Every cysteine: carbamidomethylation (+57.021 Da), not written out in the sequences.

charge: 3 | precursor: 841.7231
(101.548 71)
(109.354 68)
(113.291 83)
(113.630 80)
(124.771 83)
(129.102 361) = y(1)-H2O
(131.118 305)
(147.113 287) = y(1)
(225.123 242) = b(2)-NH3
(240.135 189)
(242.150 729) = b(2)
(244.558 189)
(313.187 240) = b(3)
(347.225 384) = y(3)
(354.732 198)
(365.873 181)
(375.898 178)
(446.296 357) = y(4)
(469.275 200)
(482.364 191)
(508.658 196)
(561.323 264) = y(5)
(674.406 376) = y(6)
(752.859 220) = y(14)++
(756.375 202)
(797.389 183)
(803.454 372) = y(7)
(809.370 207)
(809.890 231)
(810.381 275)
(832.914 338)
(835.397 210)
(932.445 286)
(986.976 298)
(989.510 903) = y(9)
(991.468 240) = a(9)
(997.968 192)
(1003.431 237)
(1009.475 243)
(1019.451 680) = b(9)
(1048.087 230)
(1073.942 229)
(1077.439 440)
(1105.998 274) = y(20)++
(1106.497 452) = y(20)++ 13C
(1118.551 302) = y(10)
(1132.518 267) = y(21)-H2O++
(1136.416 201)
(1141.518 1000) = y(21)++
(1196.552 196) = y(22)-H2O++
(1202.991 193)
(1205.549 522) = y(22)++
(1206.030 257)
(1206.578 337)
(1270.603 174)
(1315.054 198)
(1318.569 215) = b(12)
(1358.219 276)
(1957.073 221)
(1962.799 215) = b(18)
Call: IQACSRSESPSDSEGEEIDVTVK
Match confidence: confident
Chemical formula: C101H167N29O44S; Monoisotopic mass: 2522.1442 Da; Precursor error: +1.3 ppm; Intensity explained: 54%; Bond coverage: 13 of 22; Precursor neutral mass: 2522.147 Da; Stretches of unproven order: C4-S9, P10-D12, G15-E16, T21-V22

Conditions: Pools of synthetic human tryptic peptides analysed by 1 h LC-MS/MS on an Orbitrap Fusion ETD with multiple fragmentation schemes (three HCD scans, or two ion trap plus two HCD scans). Sample conditions: run type: standard. Fragmented by HCD. The peptides are synthetic standards.